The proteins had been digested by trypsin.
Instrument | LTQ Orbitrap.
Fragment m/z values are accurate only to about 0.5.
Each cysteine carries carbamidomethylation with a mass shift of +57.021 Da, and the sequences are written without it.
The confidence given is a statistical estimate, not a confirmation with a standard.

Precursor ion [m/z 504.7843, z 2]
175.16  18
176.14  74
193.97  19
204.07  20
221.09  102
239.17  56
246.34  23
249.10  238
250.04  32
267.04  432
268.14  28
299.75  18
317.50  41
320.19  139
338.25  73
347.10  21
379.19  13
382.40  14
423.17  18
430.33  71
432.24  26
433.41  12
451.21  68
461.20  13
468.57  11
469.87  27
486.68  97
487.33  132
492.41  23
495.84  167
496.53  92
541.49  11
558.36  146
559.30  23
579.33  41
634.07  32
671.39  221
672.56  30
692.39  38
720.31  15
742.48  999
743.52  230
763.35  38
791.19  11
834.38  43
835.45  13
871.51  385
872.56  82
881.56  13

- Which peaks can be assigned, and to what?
  175.16 (y_1 +R); 246.34 (y_2 +A); 430.33 (y_4 +LA); 558.36 (y_5 +Q); 671.39 (y_6 +L); 742.48 (y_7 +A); 871.51 (y_8 +E); 267.04 (b_2 +HE); 338.25 (b_3 +A); 451.21 (b_4 +L); 579.33 (b_5 +Q); 692.39 (b_6 +L); 763.35 (b_7 +A); 834.38 (b_8 +A); 249.10 (b_2-18); 320.19 (b_3-18); 239.17 (a_2); 495.84 (p-18(2+)); 559.30 (y_5 isotope); 672.56 (y_6 isotope); 743.52 (y_7 isotope); 835.45 (b_8 isotope); 872.56 (y_8 isotope)

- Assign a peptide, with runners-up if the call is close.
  {"HEALQLAAR": 0.99}

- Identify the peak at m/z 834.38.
  m/z 834.38 is b_8: the first 8 residues (HEALQLAA), charge 1+.